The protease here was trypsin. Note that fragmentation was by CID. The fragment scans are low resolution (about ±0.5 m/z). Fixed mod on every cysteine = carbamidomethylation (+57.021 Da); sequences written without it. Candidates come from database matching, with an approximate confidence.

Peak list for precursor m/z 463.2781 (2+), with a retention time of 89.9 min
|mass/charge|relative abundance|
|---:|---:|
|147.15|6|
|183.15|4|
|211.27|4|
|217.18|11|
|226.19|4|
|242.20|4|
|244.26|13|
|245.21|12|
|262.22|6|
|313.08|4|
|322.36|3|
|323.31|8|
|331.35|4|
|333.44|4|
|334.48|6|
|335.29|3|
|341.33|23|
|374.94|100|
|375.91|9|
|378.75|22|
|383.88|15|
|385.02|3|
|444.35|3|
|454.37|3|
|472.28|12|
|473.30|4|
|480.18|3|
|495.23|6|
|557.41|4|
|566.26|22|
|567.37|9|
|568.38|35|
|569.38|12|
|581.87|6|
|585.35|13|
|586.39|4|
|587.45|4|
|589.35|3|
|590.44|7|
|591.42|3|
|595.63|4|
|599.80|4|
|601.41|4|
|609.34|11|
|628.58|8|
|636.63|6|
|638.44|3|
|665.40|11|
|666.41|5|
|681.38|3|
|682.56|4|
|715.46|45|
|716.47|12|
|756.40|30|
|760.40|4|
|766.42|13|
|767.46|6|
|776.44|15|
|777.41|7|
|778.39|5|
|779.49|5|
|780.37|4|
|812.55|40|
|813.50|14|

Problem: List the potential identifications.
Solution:
1. IPFNLPPK (good)
2. IPFNIPPK (speculative)
Mass alone cannot separate the I and L versions.

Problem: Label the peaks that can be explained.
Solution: 147.15: y1, 244.26: y2, 341.33: y3, 568.38: y5, 715.46: y6, 812.55: y7, 211.27: b2, 472.28: b4, 585.35: b5, 682.56: b6, 779.49: b7, 226.19: y2-H2O, 323.31: y3-H2O, 665.40: b6-NH3, 183.15: a2, 444.35: a4, 557.41: a5, 473.30: b4 isotope, 569.38: y5 isotope, 586.39: b5 isotope, 666.41: b6-NH3 isotope, 716.47: y6 isotope, 813.50: y7 isotope

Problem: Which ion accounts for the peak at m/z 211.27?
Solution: m/z 211.27 is due to b2, that is, the first 2 residues (IP), charge 1+.

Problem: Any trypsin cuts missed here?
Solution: No missed sites.

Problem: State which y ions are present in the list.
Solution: y1, y2, y3, y5, y6 and y7.